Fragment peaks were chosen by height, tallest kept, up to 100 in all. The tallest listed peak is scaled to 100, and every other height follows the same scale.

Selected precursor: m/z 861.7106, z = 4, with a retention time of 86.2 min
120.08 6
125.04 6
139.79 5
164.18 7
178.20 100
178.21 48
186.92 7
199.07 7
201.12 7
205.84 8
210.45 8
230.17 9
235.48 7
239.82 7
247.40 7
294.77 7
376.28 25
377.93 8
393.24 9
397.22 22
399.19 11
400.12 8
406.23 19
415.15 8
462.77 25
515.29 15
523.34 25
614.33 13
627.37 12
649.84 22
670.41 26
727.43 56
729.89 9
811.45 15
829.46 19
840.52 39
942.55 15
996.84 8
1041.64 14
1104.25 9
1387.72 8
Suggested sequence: (+229.16)-TGPAATTLSDTAAAESLVDSSEVTVIGFFK(+229.16)
Est. probability: 90%
PTMs: a TMT 6/10/11-plex tag on the N-terminus and a TMT 6/10/11-plex tag on K30
Elemental formula: C147[13C]8H249N33[15N]2O52
Calculated monoisotopic mass: 3442.8125 Da
From protein: Protein disulfide-isomerase (P4hb, P09103)
Location: 135-164
Observed mass: 3442.813 Da
Order not shown by the fragments: T1-A5, S9-A13, A14-V25
Ions assigned:
120.08 F immonium
230.17 whole tag
376.28 y1
523.34 y2
627.37 b5
670.41 y3
727.43 y4
811.45 b7-H2O
829.46 b7
840.52 y5
942.55 b8
1387.72 b13

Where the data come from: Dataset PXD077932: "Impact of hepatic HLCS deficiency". The sample analysed here came from Mus musculus. Sample details: run type: fraction series; material: liver; genotype: Hlcs floxed; time: 24 h fasted; tmt mix: eGFP-injected control and iCre-injected Hlcs liver knockout; fraction: 6. The proteins underwent trypsin digestion. The fragmentation method was HCD, and the measurements were made on Orbitrap Fusion Lumos.